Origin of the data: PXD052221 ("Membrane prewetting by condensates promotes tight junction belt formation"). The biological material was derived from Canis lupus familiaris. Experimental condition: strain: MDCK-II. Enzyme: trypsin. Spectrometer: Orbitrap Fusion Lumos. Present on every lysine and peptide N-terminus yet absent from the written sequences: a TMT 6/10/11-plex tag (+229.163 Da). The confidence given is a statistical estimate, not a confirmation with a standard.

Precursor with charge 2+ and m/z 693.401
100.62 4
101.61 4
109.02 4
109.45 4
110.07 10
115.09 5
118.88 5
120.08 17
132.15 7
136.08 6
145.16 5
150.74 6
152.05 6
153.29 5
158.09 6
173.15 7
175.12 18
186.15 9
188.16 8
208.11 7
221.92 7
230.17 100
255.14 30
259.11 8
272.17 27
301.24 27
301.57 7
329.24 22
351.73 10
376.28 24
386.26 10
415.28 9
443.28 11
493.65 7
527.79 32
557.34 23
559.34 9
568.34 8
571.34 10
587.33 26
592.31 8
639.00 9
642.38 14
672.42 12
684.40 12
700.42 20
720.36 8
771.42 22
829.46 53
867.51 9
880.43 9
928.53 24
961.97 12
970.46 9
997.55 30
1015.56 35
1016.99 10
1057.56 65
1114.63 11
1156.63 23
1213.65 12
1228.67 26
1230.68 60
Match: VGGGSIEVSVPR
How sure: 0.99
Molecular formula: C57[13C]4H105N16[15N]O19
Intensity explained: 56%
Backbone bonds with an ion: 10 of 11
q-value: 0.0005
Protein match: Far upstream element binding protein 3 (FUBP3, A0A8C0RHS4)
Location: 211-222
Observed mass: 1384.787 Da
Residues the ladder does not order: G4-S5
Ion assignments: y1-NH3 (158.09), y1 (175.12), intact tag (230.17), y2-NH3 (255.14), int GGGS (259.11), y2 (272.17), a1 (301.24), b1 (329.24), b2 (386.26), a3 (415.28), b3 (443.28), y5 (557.34), a5 (559.34), b5 (587.33), a6 (672.42), precursor-H2O++ (684.40), b6 (700.42), b7 (829.46), b8 (928.53), b9-H2O (997.55), b9 (1015.56), y11 (1057.56), b10 (1114.63)